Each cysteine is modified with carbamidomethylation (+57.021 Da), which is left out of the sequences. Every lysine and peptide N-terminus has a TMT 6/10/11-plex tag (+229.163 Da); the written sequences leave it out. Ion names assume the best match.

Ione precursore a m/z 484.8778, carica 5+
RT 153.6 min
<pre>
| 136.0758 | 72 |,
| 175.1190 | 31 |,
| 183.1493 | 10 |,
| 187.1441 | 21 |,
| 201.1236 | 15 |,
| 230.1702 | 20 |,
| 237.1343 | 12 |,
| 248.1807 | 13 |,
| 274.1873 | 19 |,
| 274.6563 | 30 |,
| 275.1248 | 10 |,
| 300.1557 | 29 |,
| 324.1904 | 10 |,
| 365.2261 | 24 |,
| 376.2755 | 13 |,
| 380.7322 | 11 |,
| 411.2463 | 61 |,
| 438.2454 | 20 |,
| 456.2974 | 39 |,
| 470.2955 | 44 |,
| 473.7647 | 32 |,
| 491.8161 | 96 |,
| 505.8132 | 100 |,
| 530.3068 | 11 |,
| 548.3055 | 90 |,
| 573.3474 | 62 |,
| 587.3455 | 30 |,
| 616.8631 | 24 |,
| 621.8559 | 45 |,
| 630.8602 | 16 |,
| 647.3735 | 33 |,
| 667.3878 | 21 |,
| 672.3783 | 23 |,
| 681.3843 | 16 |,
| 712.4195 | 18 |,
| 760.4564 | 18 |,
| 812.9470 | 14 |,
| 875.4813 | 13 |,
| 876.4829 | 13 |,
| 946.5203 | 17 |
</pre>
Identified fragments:
ion	m/z
y1 +R	175.1190
y2 +V	274.1873
y3 +H	411.2463
y4 +H	548.3055
y4²⁺	274.6563
y5 +V	647.3735
y5²⁺	324.1904
y6 +L	760.4564
y6²⁺	380.7322
y7 +D	875.4813
y7²⁺	438.2454
y8 +A	946.5203
y8²⁺	473.7647
y9²⁺ +L	530.3068
b3 +ETL	573.3474
b4²⁺ +R	365.2261
b6²⁺ +PL	470.2955
b7²⁺ +A	505.8132
b8²⁺ +Y	587.3455
b9²⁺ +S	630.8602
b10²⁺ +T	681.3843
b4-NH3	712.4195
b9-H2O²⁺	621.8559
b10-H2O²⁺	672.3783
int. VH	237.1343
int. HH	275.1248
int. LAD	300.1557
imm Y	136.0758
tag ion	230.1702
y7 13C	876.4829
ID: ETLRPLAYSTLADLVHHVR
Estimated confidence: near certain
Modified residues: only the fixed ones | Elemental formula: C106[13C]4H179N30[15N]O30 | Theoretical neutral mass: 2419.3539 Da | Mass error: -0.5 ppm | Explained intensity: 78% | Backbone bonds with an ion: 15 of 18 | Protein: Transformation/transcription domain-associated protein (TRRAP, Q9Y4A5) | Protein positions: 369-387 | Species: Homo sapiens

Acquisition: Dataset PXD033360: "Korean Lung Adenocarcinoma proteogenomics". The biological source of the sample is Homo sapiens. Recorded for this sample: material: lung tissue; clinical group: never-smoker lung adenocarcinoma without EGFR or ALK alteration; extract: tryptic peptides, high-pH reversed-phase fraction, global proteome; fraction: 15. The proteins underwent trypsin digestion. Fragment spectra were generated by HCD and measured on Q Exactive.